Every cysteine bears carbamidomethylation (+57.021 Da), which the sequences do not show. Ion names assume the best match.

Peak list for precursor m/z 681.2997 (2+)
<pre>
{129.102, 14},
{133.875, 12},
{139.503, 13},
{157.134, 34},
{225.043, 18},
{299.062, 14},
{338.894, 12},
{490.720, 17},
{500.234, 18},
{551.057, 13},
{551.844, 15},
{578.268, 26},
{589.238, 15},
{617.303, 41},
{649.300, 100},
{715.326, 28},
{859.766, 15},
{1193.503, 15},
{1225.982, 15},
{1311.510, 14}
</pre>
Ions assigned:
m/z 578.27: y4
m/z 715.33: y5 +H
m/z 589.24: y9^2
m/z 500.23: b5
m/z 157.13: a2
m/z 649.30: precursor-CH4SO^2
Top candidate: ALDEAM(ox)HQM(ox)QR - 0.90
Modified residues: oxidation on M6 and oxidation on M9
Calculated mass: 1360.5864 Da
Backbone bonds with an ion: 4 of 10
Protein match: Bifunctional cytochrome P450/NADPH--P450 reductase (BATR1942_01195, A0ABN3Z921)
Location: 182-192
Species: Bacillus atrophaeus
Residues whose order the peaks leave open: A1-L2, D3-A5, Q8-R11

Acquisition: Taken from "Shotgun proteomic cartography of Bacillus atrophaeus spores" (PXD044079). The sample is from Bacillus atrophaeus ATCC 9372. Sample details: strain: ATCC 9372; material: spores; extract: SDS-PAGE single band, trypsin digest. The enzyme used for digestion was trypsin. MS instrument: Q Exactive HF.